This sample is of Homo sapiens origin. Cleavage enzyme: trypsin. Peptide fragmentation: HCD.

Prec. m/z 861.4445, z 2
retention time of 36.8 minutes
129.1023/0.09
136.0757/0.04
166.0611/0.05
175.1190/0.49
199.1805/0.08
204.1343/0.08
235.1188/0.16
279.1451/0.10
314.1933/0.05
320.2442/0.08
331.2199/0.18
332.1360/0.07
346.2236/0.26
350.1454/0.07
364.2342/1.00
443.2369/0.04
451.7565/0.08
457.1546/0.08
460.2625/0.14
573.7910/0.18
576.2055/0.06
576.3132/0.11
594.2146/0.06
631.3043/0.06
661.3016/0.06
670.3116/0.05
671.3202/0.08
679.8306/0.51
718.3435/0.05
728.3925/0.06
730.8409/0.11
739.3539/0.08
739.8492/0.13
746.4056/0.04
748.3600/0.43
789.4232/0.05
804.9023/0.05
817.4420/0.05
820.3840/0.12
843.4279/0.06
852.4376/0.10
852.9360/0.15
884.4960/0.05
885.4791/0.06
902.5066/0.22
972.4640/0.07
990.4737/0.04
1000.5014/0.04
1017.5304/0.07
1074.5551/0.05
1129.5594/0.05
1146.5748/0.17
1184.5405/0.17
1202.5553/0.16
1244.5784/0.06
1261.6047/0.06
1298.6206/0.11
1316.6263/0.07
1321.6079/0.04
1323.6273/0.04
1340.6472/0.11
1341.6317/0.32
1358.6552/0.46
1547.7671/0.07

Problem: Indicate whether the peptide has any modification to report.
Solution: No.

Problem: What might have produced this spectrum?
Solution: {"LIHPDEDISLEERR": "99%"}

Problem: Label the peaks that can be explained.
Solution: 175.12 is y_1, 199.18 is a_2, 235.12 is internal HP, 314.19 is y_2-NH3, 331.22 is y_2, 346.22 is b_3-H2O, 350.15 is internal HPD, 364.23 is b_3, 443.24 is y_3-NH3, 451.76 is y_7++, 457.15 is internal PDED, 460.26 is y_3, 573.79 is y_9++, 576.31 is b_5, 631.30 is y_10++, 671.32 is y_11-NH3++, 679.83 is y_11++, 739.35 is y_12-H2O++, 739.85 is y_12-NH3++, 748.36 is y_12++, 789.42 is y_6, 804.90 is y_13++, 820.38 is b_7, 852.44 is p-H2O++, 852.94 is p-NH3++, 884.50 is y_7-H2O, 885.48 is y_7-NH3, 902.51 is y_7, 1000.50 is y_8-NH3, 1017.53 is y_8, 1146.57 is y_9, 1244.58 is y_10-NH3, 1261.60 is y_10, 1340.65 is y_11-H2O, 1341.63 is y_11-NH3, 1358.66 is y_11, 1547.77 is b_13

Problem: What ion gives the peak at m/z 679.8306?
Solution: The ion y_11++ gives the peak at m/z 679.8306; it corresponds to the last 11 residues (PDEDISLEERR), charge 2+.

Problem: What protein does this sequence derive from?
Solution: BUB3-interacting and GLEBS motif-containing protein ZNF207 (ZNF207, O43670), residues 363 to 376.